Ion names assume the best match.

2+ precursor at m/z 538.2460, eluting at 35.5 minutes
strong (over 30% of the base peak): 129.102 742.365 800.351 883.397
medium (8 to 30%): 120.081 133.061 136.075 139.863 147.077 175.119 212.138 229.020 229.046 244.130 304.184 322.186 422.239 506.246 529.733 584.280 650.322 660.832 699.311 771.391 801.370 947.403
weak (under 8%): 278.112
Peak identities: y2 322.186; y4 584.280; y5 699.311; y6 800.351; y7 947.403; y7-64 883.397; b2-64 212.138; p-64^2+ 506.246; p-17^2+ 529.733; F immonium 120.081
Potential peptides:
- KM(+15.99)TDFDRF (0.99)
Modifications: oxidation on M2
Chemical formula: C47H70N12O15S
Error: -2.8 ppm
Cleavages seen: 5 of 7
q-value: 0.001
Protein match: Large ribosomal subunit protein eL14 (RPL14, P50914)
Protein positions: 103-110
Residues the ladder does not order: F5-D6, R7-F8

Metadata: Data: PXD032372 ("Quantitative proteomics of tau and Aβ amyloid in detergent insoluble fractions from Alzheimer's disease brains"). Sample species: Homo sapiens. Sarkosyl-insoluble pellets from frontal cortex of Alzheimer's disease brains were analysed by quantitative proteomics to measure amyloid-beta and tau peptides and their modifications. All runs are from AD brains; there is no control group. 1% sarkosyl extraction of frontal cortex, 100,000g pellet, trypsin or Lys-N digestion, stable isotope labelled standards, label-free LC-MS/MS on Orbitrap. Conditions of this sample: material: frontal cortex; clinical group: Alzheimer's disease. Digestion was done with Lys-N. How were the spectra acquired? On Orbitrap Eclipse, using HCD.